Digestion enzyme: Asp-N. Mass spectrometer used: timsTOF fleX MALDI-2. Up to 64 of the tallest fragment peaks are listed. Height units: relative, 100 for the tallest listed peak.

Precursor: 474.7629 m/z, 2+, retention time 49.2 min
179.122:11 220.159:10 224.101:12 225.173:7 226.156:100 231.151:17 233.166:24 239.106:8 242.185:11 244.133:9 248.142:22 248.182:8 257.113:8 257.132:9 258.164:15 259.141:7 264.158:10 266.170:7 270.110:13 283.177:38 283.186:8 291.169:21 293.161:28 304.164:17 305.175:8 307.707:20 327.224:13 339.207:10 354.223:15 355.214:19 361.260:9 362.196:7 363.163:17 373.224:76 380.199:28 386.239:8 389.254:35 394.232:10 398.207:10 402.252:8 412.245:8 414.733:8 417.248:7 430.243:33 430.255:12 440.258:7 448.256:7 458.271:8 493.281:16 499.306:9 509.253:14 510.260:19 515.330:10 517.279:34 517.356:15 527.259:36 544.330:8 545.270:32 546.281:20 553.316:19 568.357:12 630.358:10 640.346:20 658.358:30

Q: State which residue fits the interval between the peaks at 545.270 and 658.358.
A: The spacing comes out at 113.088. That corresponds to leucine or isoleucine (L/I), residue mass 113.084.

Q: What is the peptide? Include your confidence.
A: DGPKFLKSG, 98%

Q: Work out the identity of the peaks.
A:
| m/z | ion |
|---|---|
| 270.110 | b3 |
| 291.169 | y3 |
| 380.199 | b4-H2O |
| 386.239 | y4-H2O |
| 398.207 | b4 |
| 417.248 | y8++ |
| 517.279 | a5 |
| 527.259 | b5-H2O |
| 545.270 | b5 |
| 640.346 | b6-H2O |
| 658.358 | b6 |

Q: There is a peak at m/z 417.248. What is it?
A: It is y8++ at m/z 417.248: the last 8 residues (GPKFLKSG), charge 2+.

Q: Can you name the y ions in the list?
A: y3 and y8.